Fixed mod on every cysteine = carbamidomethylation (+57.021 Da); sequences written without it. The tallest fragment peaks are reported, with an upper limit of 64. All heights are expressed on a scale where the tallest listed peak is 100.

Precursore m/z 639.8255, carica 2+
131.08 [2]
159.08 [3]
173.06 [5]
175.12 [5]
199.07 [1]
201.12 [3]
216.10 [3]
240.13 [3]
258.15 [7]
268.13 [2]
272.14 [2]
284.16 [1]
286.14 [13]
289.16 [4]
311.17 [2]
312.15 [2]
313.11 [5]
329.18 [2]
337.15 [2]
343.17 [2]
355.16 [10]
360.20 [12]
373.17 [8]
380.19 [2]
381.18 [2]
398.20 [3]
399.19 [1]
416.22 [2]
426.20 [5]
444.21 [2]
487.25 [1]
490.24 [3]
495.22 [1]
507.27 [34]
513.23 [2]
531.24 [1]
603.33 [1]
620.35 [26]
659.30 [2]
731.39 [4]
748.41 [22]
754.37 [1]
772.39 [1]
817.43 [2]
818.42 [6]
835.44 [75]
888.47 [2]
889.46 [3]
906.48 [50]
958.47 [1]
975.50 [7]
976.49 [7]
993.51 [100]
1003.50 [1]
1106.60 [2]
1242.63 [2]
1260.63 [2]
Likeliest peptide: DGLSASQIFANR
Chance of being right: 99%
Modifications: none | Protein: Inosine-5'-monophosphate dehydrogenase (LOC113508532, A0A7E5X472) | Location: 11-22 | Observed mass: 1277.636 Da | Residues whose order the peaks leave open: D1-G2
Identified fragments: 131.08 is SA-CO internal, 159.08 is SA internal, 173.06 is b2, 175.12 is y1, 201.12 is LS internal, 216.10 is SQ internal, 258.15 is a3, 268.13 is b3-H2O, 272.14 is y2-NH3, 286.14 is b3, 289.16 is y2, 311.17 is SQI-H2O internal, 329.18 is SQI internal, 343.17 is y3-NH3, 355.16 is b4-H2O, 360.20 is y3, 373.17 is b4, 416.22 is a5, 426.20 is b5-H2O, 444.21 is b5, 490.24 is y4-NH3, 507.27 is y4, 513.23 is b6-H2O, 531.24 is b6, 603.33 is y5-NH3, 620.35 is y5, 659.30 is b7, 731.39 is y6-NH3, 748.41 is y6, 754.37 is b8-H2O, 772.39 is b8, 817.43 is y7-H2O, 818.42 is y7-NH3, 835.44 is y7, 888.47 is y8-H2O, 889.46 is y8-NH3, 906.48 is y8, 975.50 is y9-H2O, 976.49 is y9-NH3, 993.51 is y9, 1106.60 is y10

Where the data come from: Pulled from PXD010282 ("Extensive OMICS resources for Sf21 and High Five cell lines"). The study covers Spodoptera frugiperda and Trichoplusia ni. Proteins were proteolysed with trypsin. Multiply charged fragments may be listed at their singly charged m/z, since the data were charge-deconvoluted.